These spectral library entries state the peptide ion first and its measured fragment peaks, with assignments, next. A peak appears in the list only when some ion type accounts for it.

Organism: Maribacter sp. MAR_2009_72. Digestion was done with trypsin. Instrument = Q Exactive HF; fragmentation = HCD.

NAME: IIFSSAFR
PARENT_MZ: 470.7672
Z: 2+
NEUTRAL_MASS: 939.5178
    Peak m/z    Intensity        label
--------------------------------------
      86.097          999      imm L/I
     199.181          484           a2
     714.357          445           y6
     120.081          155        imm F
     567.288          147           y5
     227.176          139           b2
     175.119           61           y1
     480.255           60           y4
     207.112           27 internal FS-CO
     305.162           26       y2-NH3
     235.108           20  internal FS
     233.165           18 internal IF-CO
     158.093           14       y1-NH3
     261.160           14  internal IF
     393.225           12           y3
     697.336           11       y6-NH3
Reliability: 99%

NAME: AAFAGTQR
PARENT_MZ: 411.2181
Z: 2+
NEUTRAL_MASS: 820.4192
    Peak m/z    Intensity        label
--------------------------------------
     120.081          999        imm F
     461.246          506           y4
     532.285          423           y5
     115.087          274           a2
     143.081          179           b2
     290.150          157           b3
     175.119          137           y1
     679.350          125           y6
     404.225           58           y3
Reliability: 99%